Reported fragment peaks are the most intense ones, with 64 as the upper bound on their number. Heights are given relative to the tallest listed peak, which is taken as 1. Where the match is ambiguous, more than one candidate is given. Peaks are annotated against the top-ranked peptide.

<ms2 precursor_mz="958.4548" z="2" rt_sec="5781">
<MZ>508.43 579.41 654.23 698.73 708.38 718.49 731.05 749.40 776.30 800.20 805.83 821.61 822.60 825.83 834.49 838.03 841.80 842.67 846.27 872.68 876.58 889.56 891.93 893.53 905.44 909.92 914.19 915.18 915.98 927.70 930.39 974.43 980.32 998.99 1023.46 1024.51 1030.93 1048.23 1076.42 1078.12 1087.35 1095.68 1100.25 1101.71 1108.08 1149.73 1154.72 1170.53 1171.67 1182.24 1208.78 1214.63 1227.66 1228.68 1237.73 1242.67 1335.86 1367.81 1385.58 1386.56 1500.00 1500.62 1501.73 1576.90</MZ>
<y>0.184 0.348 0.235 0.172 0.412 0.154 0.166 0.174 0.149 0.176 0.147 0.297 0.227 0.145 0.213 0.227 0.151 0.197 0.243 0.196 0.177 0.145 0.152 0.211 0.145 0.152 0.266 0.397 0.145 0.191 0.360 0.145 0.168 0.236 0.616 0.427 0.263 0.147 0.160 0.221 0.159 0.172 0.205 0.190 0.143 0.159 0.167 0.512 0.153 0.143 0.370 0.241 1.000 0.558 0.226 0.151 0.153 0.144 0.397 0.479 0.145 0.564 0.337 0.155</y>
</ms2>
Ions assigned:
508.43 → y4
579.41 → y5
708.38 → y6
718.49 → a8
821.61 → y7
893.53 → b9
980.32 → b10
1023.46 → y9
1024.51 → y9 isotope
1170.53 → y10
1171.67 → y10 isotope
1208.78 → b12
1227.66 → y11
1228.68 → y11 isotope
1385.58 → y13
1500.62 → y14
1501.73 → y14 isotope
Candidates, best first: {"TSNIDGTGFSDLEASVFR": "near certain, 99%"}
Elemental formula: C82H126N22O31; Monoisotopic mass: 1914.8959 Da; Precursor mass error: -0.5 ppm; Matched intensity: 42%; Stretches of unproven order: T1-I4, G6-T7, S15-R18

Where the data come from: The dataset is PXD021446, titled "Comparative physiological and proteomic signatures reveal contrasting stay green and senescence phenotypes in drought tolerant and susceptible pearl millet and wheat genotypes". The study covers Triticum aestivum and [Pennisetum] glaucum subsp. monodii. Comparative physiological and proteomic study of drought stress responses in drought-tolerant and susceptible genotypes of pearl millet (843-22B, ICTP8203) and wheat (White Fife, TRI 5630). Roots, leaves and seeds were collected from well-watered control and drought-stressed plants with four biological replicates per condition to define stay-green and senescence proteome signatures. The sample: extract: total protein, SDS-PAGE pre-fractionated, in-gel tryptic digest. The proteins were cleaved with trypsin. Data were collected with CID fragmentation on LTQ Orbitrap Elite. Fragment masses are of low resolution, good to about 0.5 m/z.